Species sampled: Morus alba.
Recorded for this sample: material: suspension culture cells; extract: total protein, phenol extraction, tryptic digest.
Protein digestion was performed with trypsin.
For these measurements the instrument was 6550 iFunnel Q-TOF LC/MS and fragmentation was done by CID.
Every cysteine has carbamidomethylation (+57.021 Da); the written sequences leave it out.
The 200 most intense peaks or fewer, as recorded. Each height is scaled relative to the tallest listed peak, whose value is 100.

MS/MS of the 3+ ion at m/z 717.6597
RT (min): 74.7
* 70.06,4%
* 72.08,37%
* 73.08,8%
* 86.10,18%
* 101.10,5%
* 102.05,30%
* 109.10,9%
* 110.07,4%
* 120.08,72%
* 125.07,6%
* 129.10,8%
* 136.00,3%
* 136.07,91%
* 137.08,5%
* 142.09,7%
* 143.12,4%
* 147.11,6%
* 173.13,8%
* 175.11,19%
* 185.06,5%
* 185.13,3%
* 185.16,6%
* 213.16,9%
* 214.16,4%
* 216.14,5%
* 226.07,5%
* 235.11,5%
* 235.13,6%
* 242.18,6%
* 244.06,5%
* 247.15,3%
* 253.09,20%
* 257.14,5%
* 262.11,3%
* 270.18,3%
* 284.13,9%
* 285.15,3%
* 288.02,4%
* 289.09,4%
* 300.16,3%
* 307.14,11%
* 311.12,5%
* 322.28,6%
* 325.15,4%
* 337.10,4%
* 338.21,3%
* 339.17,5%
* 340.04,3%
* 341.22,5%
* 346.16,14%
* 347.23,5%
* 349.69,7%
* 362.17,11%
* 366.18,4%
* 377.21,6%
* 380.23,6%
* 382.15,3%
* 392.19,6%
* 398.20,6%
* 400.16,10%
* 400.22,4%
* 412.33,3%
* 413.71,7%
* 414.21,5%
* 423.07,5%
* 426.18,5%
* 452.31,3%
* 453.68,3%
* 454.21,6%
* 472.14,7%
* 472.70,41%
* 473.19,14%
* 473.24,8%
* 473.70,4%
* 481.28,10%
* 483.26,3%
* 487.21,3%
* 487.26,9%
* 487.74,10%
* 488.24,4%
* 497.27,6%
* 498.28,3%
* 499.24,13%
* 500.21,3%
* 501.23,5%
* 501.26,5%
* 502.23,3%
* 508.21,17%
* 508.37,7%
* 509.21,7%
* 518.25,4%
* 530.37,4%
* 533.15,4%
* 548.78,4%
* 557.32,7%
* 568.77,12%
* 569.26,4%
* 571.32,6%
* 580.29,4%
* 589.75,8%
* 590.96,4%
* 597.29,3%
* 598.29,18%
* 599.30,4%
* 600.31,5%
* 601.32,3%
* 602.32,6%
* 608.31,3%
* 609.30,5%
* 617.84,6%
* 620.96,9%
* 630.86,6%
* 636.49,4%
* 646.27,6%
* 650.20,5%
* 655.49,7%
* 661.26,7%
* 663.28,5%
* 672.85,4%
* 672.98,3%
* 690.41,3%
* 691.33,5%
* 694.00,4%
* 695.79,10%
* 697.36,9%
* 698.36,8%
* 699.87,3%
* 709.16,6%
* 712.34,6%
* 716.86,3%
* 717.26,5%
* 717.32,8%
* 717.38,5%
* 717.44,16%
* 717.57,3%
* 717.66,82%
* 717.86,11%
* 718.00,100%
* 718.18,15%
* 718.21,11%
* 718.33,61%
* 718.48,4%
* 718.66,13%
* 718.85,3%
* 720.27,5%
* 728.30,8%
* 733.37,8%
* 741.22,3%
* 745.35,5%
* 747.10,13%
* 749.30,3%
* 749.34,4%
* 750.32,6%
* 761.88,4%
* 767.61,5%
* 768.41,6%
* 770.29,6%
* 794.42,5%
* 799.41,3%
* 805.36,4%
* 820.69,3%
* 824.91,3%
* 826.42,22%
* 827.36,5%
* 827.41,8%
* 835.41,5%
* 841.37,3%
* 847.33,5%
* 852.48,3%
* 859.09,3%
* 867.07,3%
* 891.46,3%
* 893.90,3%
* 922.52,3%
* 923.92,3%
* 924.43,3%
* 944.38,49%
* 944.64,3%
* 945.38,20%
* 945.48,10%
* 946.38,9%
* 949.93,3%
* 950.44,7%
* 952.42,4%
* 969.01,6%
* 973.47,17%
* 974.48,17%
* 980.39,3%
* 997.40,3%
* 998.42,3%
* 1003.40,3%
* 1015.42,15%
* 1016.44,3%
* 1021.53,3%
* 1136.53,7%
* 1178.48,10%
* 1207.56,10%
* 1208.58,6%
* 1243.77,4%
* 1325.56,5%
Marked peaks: 147.11 is y1 +K, 307.14 is y2 +C, 501.23 is y4 +GH, 661.26 is y5 +C, 847.33 is y6 +W, 944.38 is y7 +P, 472.70 is y7^2, 1015.42 is y8 +A, 508.21 is y8^2, 1178.48 is y9 +Y, 589.75 is y9^2, 1325.56 is y10 +F, 663.28 is y10^2, 949.93 is y15^2, 253.09 is b2 +HD, 400.16 is b3 +F, 499.24 is b4 +V, 598.29 is b5 +V, 697.36 is b6 +V, 826.42 is b7 +E, 413.71 is b7^2, 973.47 is b8 +F, 1136.53 is b9 +Y, 568.77 is b9^2, 1207.56 is b10 +A, 129.10 is y1-18, 382.15 is b3-18, 580.29 is b5-18, 945.48 is a8, 717.66 is parent^3, 235.11 is internal-YA, 247.15 is internal-FV, 362.17 is internal-DFV, 72.08 is V immonium, 102.05 is E immonium, 110.07 is H immonium, 120.08 is F immonium, 136.07 is Y immonium, 73.08 is V immonium+i, 414.21 is b7^2+i, 473.19 is y7^2+i, 473.70 is y7^2+2i, 502.23 is y4+i, 718.00 is parent^3+i, 718.33 is parent^3+2i, 718.66 is parent^3+3i, 945.38 is y7+i, 946.38 is y7+2i, 950.44 is y15^2+i
Putative IDs:
#1 HDFVVVEFYAPWCGHCK 99%
Elemental formula: C100H135N25O25S2
Precursor mass error: +3.3 ppm
Share of listed intensity explained: 53%
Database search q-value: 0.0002
Observed mass: 2149.957 Da